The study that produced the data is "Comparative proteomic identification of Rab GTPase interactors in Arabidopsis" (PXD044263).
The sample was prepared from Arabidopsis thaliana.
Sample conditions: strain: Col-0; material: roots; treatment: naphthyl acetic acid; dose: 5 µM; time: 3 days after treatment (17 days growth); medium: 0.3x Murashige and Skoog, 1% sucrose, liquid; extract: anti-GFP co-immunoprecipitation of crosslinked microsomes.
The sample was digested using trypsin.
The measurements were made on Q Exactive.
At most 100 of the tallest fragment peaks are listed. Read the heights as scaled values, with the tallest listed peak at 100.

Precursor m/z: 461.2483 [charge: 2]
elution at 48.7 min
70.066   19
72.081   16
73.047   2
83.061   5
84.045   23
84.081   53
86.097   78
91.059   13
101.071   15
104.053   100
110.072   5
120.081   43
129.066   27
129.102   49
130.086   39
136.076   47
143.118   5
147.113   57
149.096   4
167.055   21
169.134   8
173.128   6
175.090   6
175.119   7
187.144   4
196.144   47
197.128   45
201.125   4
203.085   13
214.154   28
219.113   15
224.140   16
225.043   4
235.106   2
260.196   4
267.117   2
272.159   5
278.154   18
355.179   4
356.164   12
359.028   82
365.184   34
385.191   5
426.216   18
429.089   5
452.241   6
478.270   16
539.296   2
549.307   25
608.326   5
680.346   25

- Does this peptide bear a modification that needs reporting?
  No, there is none to report.

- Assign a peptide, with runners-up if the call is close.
    QIMALSMK [almost certain, 99%]

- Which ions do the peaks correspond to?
  84.05	immonium Q-NH3
84.08	immonium K-NH3
86.10	immonium L/I
101.07	a1
104.05	immonium M
129.10	y1-H2O
130.09	y1-NH3
147.11	y1
173.13	internal LS-CO
175.09	internal MA-CO
201.13	internal LS
203.09	internal MA
214.15	a2
224.14	b2-H2O
272.16	internal ALS
278.15	y2
355.18	b3-H2O
356.16	b3-NH3
365.18	y3
426.22	b4-H2O
452.24	precursor-H2O^2
478.27	y4
539.30	b5-H2O
549.31	y5
680.35	y6

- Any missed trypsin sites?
  Zero missed sites.

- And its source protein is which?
  Maspardin (At4g12230, A0A654FNK2), residues 59 to 66 (not unique: other genes encoding it, 1).